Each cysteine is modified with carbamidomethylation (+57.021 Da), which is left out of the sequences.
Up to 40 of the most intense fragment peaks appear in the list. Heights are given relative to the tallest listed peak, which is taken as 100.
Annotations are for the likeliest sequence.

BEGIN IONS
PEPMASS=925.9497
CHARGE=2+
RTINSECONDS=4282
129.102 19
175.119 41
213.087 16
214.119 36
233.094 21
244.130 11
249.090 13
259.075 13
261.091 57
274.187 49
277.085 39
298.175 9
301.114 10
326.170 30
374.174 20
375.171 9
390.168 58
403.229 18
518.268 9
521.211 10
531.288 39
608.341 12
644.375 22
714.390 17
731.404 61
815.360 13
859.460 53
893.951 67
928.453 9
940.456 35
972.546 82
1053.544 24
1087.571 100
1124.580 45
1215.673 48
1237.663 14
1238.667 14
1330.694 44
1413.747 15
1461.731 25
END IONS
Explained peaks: 175.119 (y1), 274.187 (y2), 403.229 (y3), 531.288 (y4), 644.375 (y5), 731.404 (y6), 859.460 (y7), 972.546 (y8), 1087.571 (y9), 1215.673 (y10), 608.341 (y10^2), 1330.694 (y11), 1461.731 (y12), 277.085 (b2), 390.168 (b3), 521.211 (b4), 213.087 (b2-CH4SO), 259.075 (b2-H2O), 326.170 (b3-CH4SO), 815.360 (b7-CH4SO), 249.090 (a2), 893.951 (parent-CH4SO^2), 244.130 (DK internal), 374.174 (EIM internal), 375.171 (MDK internal)
Assignment: M[+15.9949]EIMDKDLQSIQEVR
Confidence in the match: 99%
Other contenders: none in contention
Mods: oxidation on M1
Calculated mass: 1849.8914 Da
Matched intensity: 73%
Bonds covered: 13 of 14
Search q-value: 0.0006
Order not fixed by the main ion series: M1-E2

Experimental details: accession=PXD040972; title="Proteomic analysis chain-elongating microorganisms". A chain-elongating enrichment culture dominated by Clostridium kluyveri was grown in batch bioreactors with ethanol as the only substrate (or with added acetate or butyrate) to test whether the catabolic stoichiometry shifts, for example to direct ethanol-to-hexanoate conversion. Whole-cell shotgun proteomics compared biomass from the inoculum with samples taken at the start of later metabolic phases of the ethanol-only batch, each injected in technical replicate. Sample conditions: organism: Clostridium kluyveri-dominated enrichment culture; material: cell pellet; medium: mineral medium. Enzyme used for proteolysis: trypsin. MS instrument: Q Exactive | fragmentation: HCD.